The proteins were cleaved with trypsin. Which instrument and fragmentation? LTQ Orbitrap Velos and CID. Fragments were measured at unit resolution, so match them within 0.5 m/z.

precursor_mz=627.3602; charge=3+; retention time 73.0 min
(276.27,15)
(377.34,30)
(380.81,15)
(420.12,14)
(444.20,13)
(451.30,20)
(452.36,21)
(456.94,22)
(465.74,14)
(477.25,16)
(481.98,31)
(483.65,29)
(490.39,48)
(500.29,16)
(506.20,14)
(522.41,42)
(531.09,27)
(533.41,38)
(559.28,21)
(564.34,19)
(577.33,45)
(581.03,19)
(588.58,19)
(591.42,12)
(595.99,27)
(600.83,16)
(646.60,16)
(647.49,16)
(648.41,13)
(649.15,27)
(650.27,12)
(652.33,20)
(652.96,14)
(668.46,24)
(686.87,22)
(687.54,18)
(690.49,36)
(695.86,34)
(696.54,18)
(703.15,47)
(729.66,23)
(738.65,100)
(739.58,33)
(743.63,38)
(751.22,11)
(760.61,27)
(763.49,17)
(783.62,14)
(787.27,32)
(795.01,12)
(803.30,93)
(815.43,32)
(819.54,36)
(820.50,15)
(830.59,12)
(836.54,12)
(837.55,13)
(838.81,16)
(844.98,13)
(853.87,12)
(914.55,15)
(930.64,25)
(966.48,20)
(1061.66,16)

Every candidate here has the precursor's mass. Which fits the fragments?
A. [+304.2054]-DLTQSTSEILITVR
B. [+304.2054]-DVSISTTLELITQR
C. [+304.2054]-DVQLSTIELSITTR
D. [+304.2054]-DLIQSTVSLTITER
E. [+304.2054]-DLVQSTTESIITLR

C.

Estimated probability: 99%
Assignments: y2 276.27, y3 377.34, y4 490.39, b7-H2O++ 522.41, y5 577.33, b8++ 595.99, b3 647.49, y6 690.49, b10++ 695.86, b11-H2O++ 743.63, b4 760.61, b12++ 803.30, y7 819.54, y7 isotope 820.50, b6-H2O 930.64, b7 1061.66